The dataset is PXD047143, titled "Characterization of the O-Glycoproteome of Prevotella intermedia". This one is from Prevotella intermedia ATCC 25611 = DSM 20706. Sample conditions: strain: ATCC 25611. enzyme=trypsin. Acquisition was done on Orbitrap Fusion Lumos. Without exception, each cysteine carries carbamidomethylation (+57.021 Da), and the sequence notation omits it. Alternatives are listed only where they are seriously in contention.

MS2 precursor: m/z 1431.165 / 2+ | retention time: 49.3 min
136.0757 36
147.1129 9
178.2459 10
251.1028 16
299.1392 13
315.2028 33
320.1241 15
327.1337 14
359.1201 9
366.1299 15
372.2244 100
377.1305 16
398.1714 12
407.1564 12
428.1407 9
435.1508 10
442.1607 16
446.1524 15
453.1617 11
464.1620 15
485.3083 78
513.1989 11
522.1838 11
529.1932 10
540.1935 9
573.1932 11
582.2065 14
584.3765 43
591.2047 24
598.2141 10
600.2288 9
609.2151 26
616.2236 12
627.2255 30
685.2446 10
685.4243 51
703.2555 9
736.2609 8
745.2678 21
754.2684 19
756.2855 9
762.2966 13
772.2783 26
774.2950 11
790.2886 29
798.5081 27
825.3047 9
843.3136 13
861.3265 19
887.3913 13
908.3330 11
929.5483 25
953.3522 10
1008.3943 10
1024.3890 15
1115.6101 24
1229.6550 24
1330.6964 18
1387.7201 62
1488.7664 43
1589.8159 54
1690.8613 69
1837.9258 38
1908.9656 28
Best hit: YSSSSDYYAFTTTGTNGEMLTVLGPAK
Posterior probability: 95%
Close rivals: none
Backbone bonds with an ion: 20 of 26
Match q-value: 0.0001
Observed mass: 2860.315 Da
Order not shown by the fragments: Y1-S2, S3-D6, G17-E18, P25-A26
Annotated peaks: 147.11 [y1 +K], 315.20 [y3 +PA], 372.22 [y4 +G], 485.31 [y5 +L], 584.38 [y6 +V], 685.42 [y7 +T], 798.51 [y8 +L], 929.55 [y9 +M], 1115.61 [y11 +GE], 1229.66 [y12 +N], 1330.70 [y13 +T], 1387.72 [y14 +G], 1488.77 [y15 +T], 1589.82 [y16 +T], 1690.86 [y17 +T], 1837.93 [y18 +F], 1908.97 [y19 +A], 251.10 [b2 +YS], 627.23 [b6], 790.29 [b7 +Y], 953.35 [b8 +Y], 1024.39 [b9 +A], 320.12 [b3-H2O], 407.16 [b4-H2O], 609.22 [b6-H2O], 772.28 [b7-H2O], 762.30 [a7], 299.14 [int(YY-CO)], 327.13 [int(YY)], 366.13 [int(SDY)], 377.13 [int(SSSD)], 398.17 [int(YYA)], 442.16 [int(DYY)], 453.16 [int(SSDY)], 513.20 [int(DYYA)], 529.19 [int(SDYY)], 136.08 [immonium Y]